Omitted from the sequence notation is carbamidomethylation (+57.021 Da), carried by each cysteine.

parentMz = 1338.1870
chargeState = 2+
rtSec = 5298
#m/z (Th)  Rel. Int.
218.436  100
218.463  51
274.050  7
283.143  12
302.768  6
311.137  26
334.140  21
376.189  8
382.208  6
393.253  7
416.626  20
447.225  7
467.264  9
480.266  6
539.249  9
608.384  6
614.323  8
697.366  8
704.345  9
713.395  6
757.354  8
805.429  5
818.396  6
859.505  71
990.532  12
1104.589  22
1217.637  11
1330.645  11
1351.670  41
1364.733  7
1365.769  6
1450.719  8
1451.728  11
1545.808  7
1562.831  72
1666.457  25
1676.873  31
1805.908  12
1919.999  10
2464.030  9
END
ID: YFIDFALENPTFLNMPQLQFVK (secure, 99%)
Modified residues: none | Theoretical neutral mass: 2674.3505 Da | Cleavages seen: 11 of 21 | Protein's organism: Drosophila melanogaster
Ions assigned: 283.143 [a2], 311.137 [b2], 334.140 [int. DFA], 393.253 [y3], 447.225 [int. IDFA], 539.249 [b4], 614.323 [int. PQLQF], 704.345 [int. PTFLNM], 713.395 [int. PQLQFV], 757.354 [b6], 859.505 [y7], 990.532 [y8], 1104.589 [y9], 1364.733 [y11], 1545.808 [y13-NH3], 1562.831 [y13], 1676.873 [y14], 1805.908 [y15]

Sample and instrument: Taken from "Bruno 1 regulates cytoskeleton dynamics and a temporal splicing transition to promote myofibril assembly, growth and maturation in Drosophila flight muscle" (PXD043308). The sample derives from Drosophila melanogaster. Peptides were produced with trypsin as the protease. Instrument = Q Exactive HF; fragmentation = HCD.